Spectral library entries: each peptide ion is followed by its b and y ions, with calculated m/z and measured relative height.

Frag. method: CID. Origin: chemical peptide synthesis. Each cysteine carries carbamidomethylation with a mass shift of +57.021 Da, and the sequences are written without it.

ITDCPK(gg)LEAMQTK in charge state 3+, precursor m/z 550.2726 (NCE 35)
215.139	130	b2
248.160	40	y2
330.166	30	b3
354.173	10	y6^2+
376.219	40	y3
410.715	70	y7^2+
415.197	80	b6^2+
471.739	120	b7^2+
490.197	210	b4
507.260	180	y4
531.784	260	y8^2+
536.261	90	b8^2+
571.779	90	b9^2+
578.297	340	y5
580.311	500	y9^2+
587.249	30	b5
637.299	40	b10^2+
660.326	180	y10^2+
701.329	110	b11^2+
707.339	430	y6
717.839	949	y11^2+
751.853	40	b12^2+
768.363	999	y12^2+
820.423	180	y7
829.387	60	b6
942.471	30	b7
1159.614	20	y9

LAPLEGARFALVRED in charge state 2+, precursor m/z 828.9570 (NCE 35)
419.188	98	y3
478.272	42	b9^2+
503.277	28	y8^2+
513.790	28	b10^2+
518.257	98	y4
524.308	28	b5
567.307	788	y10^2+
570.332	14	b11^2+
581.329	14	b6
619.866	14	b12^2+
631.341	127	y5
631.828	56	y11^2+
688.370	28	y12^2+
697.917	746	b13^2+
702.378	113	y6
736.896	676	y13^2+
762.438	999	b14^2+
772.415	352	y14^2+
808.468	127	b8
849.446	225	y7
955.536	155	b9
1026.573	84	b10
1133.606	28	y10
1139.657	127	b11
1238.726	141	b12

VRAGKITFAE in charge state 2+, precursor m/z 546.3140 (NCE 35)
219.098	528	y2
256.177	213	b2
256.669	56	b5^2+
313.211	79	b6^2+
327.214	79	b3
354.700	191	y6^2+
363.735	180	b7^2+
366.166	258	y3
383.211	34	y7^2+
384.235	123	b4
418.729	79	y8^2+
437.269	584	b8^2+
467.214	202	y4
472.787	909	b9^2+
496.780	146	y9^2+
512.330	719	b5
580.298	56	y5
625.414	999	b6
708.393	662	y6
726.462	550	b7
765.414	56	y7
836.451	225	y8
873.531	427	b8
944.568	236	b9
992.552	11	y9

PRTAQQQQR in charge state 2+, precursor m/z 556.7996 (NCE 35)
175.119	279	y1
213.627	44	b4^2+
254.161	323	b2
277.656	59	b5^2+
303.178	59	y2
341.685	73	b6^2+
344.180	44	y5^2+
355.209	59	b3
405.714	103	b7^2+
426.246	264	b4
430.223	73	y7^2+
431.236	118	y3
469.744	294	b8^2+
508.273	573	y8^2+
559.295	103	y4
682.363	441	b6
687.353	309	y5
758.390	309	y6
810.422	441	b7
859.438	999	y7
938.480	602	b8

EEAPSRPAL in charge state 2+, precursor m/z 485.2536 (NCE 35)
259.092	40	b2
300.192	190	y3
320.692	999	y6^2+
330.130	50	b3
356.211	250	y7^2+
419.706	30	b8^2+
456.293	60	y4
543.325	90	y5
640.378	320	y6
670.315	10	b6
711.415	90	y7

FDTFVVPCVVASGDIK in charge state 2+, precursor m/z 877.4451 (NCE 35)
364.150	20	b3
511.219	10	b4
519.277	20	y5
590.314	40	y6
610.287	130	b5
689.383	30	y7
709.356	310	b6
1045.535	999	y10
1065.507	20	b9
1144.603	320	y11
1164.576	20	b10
1243.672	70	y12

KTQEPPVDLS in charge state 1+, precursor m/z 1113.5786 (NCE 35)
487.251	50	b4
530.282	20	y5
584.304	30	b5
627.335	999	y6
756.377	20	y7
780.425	160	b7
884.436	20	y8
895.452	719	b8
985.484	30	y9
1008.536	420	b9

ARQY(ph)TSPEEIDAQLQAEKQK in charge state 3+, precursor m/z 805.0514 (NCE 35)
275.171	60	y2
300.121	20	b4^2+
302.177	10	y5^2+
356.204	160	b3
403.266	110	y3
422.748	60	y7^2+
442.687	20	b7^2+
486.777	30	y8^2+
507.208	50	b8^2+
522.296	280	y9^2+
532.309	160	y4
571.729	140	b9^2+
579.809	60	y10^2+
599.234	50	b4
603.346	190	y5
628.271	110	b10^2+
636.351	130	y11^2+
685.785	90	b11^2+
700.281	120	b5
700.873	110	y12^2+
721.303	130	b12^2+
731.405	250	y6
765.394	120	y13^2+
785.333	220	b13^2+
787.313	999	b6
813.920	50	y14^2+
841.875	70	b14^2+
844.489	270	y7
857.436	40	y15^2+
884.366	30	b7
905.904	40	b15^2+
907.960	20	y16^2+
941.423	100	b16^2+
972.547	170	y8
1005.944	40	b17^2+
1013.409	190	b8
1029.475	40	y17^2+
1043.584	180	y9
1069.991	40	b18^2+
1093.504	50	y18^2+
1134.021	220	b19^2+
1142.451	440	b9
1158.611	270	y10
1255.535	170	b10
1271.695	60	y11
1370.562	220	b11
1400.738	20	y12
1441.599	70	b12
1529.781	10	y13
1569.658	40	b13
1682.742	30	b14

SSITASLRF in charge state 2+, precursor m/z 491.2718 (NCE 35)
166.086	290	y1
175.071	50	b2
288.155	90	b3
322.187	220	y2
389.203	300	b4
404.240	450	y7^2+
408.732	799	b8^2+
435.271	210	y3
447.756	20	y8^2+
460.240	240	b5
522.303	819	y4
547.272	80	b6
593.341	619	y5
660.356	40	b7
694.388	999	y6
807.472	180	y7
816.457	749	b8

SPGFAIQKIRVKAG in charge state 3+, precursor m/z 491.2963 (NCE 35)
185.092	75	b2
242.114	57	b3
386.264	19	y7^2+
389.182	57	b4
450.293	75	y8^2+
460.219	57	b5
506.835	113	y9^2+
530.341	19	y5
542.353	698	y10^2+
615.888	302	y11^2+
643.425	38	y6
644.398	999	y12^2+
663.406	170	b12^2+
692.925	132	y13^2+
771.520	19	y7

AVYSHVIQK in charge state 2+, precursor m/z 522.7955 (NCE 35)
171.113	50	b2
275.171	40	y2
312.695	60	y5^2+
334.176	30	b3
356.211	10	y6^2+
385.713	40	b7^2+
388.255	110	y3
421.208	40	b4
437.743	999	y7^2+
449.743	80	b8^2+
487.324	220	y4
558.267	30	b5
624.383	160	y5
657.336	130	b6
711.415	240	y6
770.420	120	b7
874.478	360	y7
898.478	120	b8

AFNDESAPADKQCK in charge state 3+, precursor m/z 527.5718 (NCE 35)
219.113	80	b2
333.156	20	b3
423.711	40	y7^2+
448.183	20	b4
459.229	40	y8^2+
502.745	100	y9^2+
567.266	70	y10^2+
624.780	150	y11^2+
681.801	999	y12^2+
755.336	30	y13^2+

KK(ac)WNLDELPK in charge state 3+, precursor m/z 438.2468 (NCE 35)
147.113	90	y1
243.147	50	b3^2+
244.166	160	y2
299.208	60	b2
300.169	110	b4^2+
301.163	140	y5^2+
357.250	969	y3
357.705	150	y6^2+
414.224	310	b6^2+
414.727	160	y7^2+
478.745	70	b7^2+
485.287	50	b3
486.292	270	y4
507.766	60	y8^2+
535.287	140	b8^2+
592.819	110	y9^2+
599.330	360	b4
601.319	999	y5
712.414	80	b5
714.403	50	y6